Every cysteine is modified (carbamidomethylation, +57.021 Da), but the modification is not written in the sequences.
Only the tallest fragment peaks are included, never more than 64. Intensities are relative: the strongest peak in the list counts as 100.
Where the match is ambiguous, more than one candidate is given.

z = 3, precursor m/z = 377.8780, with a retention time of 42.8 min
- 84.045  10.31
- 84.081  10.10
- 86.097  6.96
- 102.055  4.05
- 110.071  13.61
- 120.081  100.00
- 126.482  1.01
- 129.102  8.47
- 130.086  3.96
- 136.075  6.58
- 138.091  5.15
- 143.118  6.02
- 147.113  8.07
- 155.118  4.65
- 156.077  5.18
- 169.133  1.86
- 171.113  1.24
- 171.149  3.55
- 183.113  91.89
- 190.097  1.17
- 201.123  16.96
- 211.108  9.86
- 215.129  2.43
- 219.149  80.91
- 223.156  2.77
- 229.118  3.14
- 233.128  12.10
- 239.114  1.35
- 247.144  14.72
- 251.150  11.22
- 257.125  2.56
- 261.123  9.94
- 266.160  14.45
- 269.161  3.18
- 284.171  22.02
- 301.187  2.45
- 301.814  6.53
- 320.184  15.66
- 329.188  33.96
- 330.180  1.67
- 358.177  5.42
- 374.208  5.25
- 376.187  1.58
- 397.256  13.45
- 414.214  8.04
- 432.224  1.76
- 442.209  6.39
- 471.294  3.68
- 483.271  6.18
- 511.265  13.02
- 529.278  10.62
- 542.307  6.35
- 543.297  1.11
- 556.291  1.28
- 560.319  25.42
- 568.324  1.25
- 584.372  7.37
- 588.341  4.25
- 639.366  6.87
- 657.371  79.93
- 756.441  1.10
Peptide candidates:
1. EVFVPYLHK: firm, 99%
Modifications: none
Elemental formula: C56H82N12O13
Monoisotopic mass: 1130.6124 Da
Precursor mass error: -0.2 ppm
Share of listed intensity explained: 73%
Precursor neutral mass: 1130.612 Da
Residues the ladder does not order: E1-V2
Peak labels:
84.045,immonium E-H2O
84.081,immonium K-NH3
86.097,immonium L/I
102.055,a1
110.071,immonium H
120.081,immonium F
129.102,y1-H2O
130.086,y1-NH3
136.075,immonium Y
147.113,y1
201.123,a2
211.108,b2-H2O
219.149,internal-VF-CO
223.156,internal-LH-CO
229.118,b2
233.128,internal-PY-CO
247.144,internal-VF
251.150,internal-LH
261.123,internal-PY
266.160,y2-H2O
284.171,y2
329.188,y5++
358.177,b3-H2O
374.208,internal-PYL
376.187,b3
397.256,y3
414.214,internal-YLH
511.265,internal-PYLH
542.307,y4-H2O
543.297,y4-NH3
560.319,y4
657.371,y5
756.441,y6

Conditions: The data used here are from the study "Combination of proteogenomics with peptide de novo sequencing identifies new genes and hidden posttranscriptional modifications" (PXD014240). The sample material stems from Sordaria macrospora. The sample: strain: R19027 (wild type); genotype: wild type; genome: PRJNA391581; material: mycelium; time: 7 days; medium: BMM liquid medium; method: trypsin digestion, pH 8. Proteins were cut into peptides with trypsin.